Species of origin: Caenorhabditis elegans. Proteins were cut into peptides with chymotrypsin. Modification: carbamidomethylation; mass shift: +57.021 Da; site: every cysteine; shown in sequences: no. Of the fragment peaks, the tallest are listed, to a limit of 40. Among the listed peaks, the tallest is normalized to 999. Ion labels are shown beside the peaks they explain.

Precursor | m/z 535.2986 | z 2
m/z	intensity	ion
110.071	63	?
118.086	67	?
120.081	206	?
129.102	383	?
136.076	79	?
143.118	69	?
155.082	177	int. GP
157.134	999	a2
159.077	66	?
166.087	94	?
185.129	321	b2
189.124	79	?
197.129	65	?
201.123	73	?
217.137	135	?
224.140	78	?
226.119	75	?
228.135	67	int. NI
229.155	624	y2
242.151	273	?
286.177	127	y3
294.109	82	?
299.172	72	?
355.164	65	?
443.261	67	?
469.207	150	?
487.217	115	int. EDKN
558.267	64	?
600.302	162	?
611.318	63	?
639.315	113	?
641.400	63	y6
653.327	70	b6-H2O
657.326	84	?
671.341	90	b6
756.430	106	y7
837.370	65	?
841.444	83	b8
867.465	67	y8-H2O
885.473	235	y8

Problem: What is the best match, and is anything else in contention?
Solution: ALEDKNIGPL
Match confidence: very high, 99%
Other candidates: none close

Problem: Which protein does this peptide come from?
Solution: NADH-ubiquinone oxidoreductase 75 kDa subunit, mitochondrial (nuo-5, Q9N4Y8), residues 162 to 171.

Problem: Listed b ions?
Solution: b2, b6 and b8.

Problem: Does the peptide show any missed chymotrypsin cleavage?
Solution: The count is 1, after L2.

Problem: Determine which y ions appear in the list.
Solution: y2, y3, y6, y7 and y8.